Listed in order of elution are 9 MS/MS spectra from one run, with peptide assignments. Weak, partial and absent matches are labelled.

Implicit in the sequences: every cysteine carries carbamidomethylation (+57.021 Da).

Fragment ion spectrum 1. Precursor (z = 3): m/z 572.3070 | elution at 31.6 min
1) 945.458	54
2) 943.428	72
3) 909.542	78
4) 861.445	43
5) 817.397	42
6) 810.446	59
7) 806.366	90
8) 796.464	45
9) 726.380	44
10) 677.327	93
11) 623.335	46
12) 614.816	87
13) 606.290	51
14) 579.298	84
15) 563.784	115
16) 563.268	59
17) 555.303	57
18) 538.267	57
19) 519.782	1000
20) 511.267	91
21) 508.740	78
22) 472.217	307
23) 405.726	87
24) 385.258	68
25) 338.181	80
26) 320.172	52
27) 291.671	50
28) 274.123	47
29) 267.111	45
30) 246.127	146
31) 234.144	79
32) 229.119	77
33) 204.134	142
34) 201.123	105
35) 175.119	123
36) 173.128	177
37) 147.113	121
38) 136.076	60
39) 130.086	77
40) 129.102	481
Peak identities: none
Possible identities: unassigned
Measured neutral mass: 1713.899 Da

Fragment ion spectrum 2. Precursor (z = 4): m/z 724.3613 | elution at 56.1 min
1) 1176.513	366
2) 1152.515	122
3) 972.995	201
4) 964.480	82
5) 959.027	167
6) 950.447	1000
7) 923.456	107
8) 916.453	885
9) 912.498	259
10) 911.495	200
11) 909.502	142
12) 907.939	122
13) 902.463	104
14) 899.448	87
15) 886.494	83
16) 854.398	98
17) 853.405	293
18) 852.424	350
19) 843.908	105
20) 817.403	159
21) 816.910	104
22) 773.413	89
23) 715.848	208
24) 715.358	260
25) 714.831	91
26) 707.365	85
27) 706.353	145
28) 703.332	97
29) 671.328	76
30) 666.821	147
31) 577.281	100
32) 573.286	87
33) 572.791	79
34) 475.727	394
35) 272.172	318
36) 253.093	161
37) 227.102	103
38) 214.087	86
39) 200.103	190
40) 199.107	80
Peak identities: 199.107 = PE-CO internal, 200.103 = b2, 227.102 = PE internal, 475.727 = y8^2, 577.281 = y5, 816.910 = b14^2, 843.908 = b15-NH3^2, 852.424 = b15^2, 907.939 = b16-NH3^2, 916.453 = b16^2, 923.456 = y16^2, 950.447 = y8, 964.480 = b17-NH3^2, 972.995 = b17^2
Possible identities:
  AQIQHTNQQCGRPLAQLPEFTEAEK	strong
Elemental formula: C123H196N38O41S | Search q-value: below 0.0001 | Protein: Lactase/phlorizin hydrolase (Lct, F8VPT3) | Protein positions: 649-673 | Protein's organism: Mus musculus | Measured neutral mass: 2893.416 Da

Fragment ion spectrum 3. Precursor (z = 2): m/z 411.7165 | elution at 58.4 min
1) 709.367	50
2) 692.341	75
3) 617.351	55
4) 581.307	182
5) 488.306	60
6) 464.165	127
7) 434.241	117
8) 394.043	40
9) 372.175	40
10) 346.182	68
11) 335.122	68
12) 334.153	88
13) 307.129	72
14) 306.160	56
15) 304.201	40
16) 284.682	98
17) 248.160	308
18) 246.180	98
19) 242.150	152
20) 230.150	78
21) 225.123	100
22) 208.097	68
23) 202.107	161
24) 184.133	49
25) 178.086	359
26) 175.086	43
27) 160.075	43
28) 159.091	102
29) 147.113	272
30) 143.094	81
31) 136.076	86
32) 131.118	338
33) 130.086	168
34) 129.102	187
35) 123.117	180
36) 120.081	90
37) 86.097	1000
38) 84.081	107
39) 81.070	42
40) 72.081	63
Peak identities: none
Possible identities: unidentified
Measured neutral mass: 821.418 Da

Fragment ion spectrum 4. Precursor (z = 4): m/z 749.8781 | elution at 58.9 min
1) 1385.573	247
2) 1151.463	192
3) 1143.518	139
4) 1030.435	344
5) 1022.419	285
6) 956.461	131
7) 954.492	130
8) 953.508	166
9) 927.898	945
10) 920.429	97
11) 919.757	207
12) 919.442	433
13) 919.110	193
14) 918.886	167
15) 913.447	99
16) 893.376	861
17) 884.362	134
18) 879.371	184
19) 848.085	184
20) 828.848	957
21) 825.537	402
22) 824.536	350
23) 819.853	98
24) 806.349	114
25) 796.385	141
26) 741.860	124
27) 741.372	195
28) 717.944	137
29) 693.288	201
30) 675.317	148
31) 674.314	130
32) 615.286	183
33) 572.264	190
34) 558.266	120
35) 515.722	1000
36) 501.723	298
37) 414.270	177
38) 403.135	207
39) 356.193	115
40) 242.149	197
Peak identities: 242.149 = b2, 356.193 = b3, 414.270 = y4, 848.085 = y23^3, 953.508 = y9, 956.461 = y17^2
Possible identities:
  LQNVGVHVTHHHVEDGFHGTFSFPGLK	weak
Measured neutral mass: 2995.483 Da

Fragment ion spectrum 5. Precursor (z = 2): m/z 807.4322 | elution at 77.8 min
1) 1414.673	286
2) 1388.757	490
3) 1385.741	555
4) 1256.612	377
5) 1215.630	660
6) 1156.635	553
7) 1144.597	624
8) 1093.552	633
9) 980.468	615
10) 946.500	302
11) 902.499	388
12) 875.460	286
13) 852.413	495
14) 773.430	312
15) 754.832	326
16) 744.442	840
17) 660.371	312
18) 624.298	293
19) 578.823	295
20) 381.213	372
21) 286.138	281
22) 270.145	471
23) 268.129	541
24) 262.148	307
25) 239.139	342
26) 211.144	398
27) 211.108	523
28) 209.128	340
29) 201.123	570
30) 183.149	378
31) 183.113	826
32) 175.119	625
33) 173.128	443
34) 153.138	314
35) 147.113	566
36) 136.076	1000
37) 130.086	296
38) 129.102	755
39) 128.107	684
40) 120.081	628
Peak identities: 129.102 = y1-H2O, 130.086 = y1-NH3, 147.113 = y1, 201.123 = a2, 211.108 = b2-H2O, 268.129 = b3-H2O, 286.138 = b3, 381.213 = b4-H2O, 773.430 = y7-H2O, 1215.630 = y10, 1385.741 = y12
Possible identities:
  VEGIHTWVHASHIK	weak
Measured neutral mass: 1612.850 Da

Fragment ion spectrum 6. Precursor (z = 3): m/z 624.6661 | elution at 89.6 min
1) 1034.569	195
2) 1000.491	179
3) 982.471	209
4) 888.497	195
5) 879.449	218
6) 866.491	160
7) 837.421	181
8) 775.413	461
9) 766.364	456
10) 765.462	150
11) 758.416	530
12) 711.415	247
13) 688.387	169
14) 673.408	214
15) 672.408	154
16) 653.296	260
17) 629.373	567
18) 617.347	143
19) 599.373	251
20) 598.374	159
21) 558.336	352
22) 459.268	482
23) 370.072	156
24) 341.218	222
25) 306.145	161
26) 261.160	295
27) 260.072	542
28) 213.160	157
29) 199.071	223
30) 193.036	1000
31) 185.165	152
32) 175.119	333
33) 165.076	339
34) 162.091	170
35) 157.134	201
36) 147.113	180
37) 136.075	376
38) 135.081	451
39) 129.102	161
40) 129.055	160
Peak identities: none
Possible identities: no reliable match
Measured neutral mass: 1870.976 Da

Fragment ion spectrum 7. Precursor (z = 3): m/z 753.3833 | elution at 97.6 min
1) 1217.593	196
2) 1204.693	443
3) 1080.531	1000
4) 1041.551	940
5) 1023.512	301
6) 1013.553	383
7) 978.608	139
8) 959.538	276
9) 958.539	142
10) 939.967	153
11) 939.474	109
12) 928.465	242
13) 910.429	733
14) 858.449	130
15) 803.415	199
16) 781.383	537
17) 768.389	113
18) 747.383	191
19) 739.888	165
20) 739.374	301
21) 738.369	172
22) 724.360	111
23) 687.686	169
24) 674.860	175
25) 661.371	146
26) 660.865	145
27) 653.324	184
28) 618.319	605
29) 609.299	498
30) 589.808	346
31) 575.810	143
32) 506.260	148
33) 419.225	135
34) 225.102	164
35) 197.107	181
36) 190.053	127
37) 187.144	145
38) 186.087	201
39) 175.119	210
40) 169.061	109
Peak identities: none
Possible identities: no peptide assigned
Measured neutral mass: 2257.128 Da

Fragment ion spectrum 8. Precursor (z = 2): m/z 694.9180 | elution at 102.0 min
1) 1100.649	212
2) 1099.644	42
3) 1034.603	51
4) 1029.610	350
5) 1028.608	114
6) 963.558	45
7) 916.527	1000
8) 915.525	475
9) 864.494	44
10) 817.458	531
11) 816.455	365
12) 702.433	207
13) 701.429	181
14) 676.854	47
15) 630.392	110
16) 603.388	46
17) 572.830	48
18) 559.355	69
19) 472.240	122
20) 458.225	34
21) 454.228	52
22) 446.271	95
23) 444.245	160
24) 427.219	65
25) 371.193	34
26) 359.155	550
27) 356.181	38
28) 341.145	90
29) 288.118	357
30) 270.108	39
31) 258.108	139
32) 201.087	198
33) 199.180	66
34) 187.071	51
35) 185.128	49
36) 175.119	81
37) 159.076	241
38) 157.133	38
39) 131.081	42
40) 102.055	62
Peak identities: 199.180 = a2, 603.388 = y5, 864.494 = y7, 963.558 = y8, 1034.603 = y9
Possible identities:
  ILQAVNFPFLVK	weak
Measured neutral mass: 1387.821 Da
Probable second peptide in the scan: TGEAIVDAALSALR [z=2] - 159.076 = b2, 175.119 = y1, 288.118 = b3, 359.155 = b4, 446.271 = y4, 472.240 = b5, 559.355 = y5, 630.392 = y6, 701.429 = y7, 816.455 = y8, 915.525 = y9, 1028.608 = y10, 1099.644 = y11

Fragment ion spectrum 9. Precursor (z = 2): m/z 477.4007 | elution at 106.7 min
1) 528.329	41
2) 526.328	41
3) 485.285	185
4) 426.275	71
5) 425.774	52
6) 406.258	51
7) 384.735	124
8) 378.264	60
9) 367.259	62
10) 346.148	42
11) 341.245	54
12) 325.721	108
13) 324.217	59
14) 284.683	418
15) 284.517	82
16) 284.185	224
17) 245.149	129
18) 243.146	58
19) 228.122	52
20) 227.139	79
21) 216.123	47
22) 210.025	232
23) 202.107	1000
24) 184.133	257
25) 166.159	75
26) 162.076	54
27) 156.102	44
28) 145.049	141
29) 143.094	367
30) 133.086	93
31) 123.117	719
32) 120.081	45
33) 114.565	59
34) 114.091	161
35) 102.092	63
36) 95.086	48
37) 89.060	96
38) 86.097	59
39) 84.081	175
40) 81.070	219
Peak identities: none
Possible identities: no peptide assigned
Measured neutral mass: 952.787 Da

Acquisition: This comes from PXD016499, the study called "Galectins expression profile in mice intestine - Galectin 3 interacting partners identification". In terms of species, the sample is from Mus musculus. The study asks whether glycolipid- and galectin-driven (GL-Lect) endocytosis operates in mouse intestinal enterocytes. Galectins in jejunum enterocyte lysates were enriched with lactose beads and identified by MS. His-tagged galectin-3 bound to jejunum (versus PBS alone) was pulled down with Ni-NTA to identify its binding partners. Sample details: strain: C57BL/6; material: jejunum enterocytes. The peptides come from proteins digested with trypsin. Fragmented using HCD.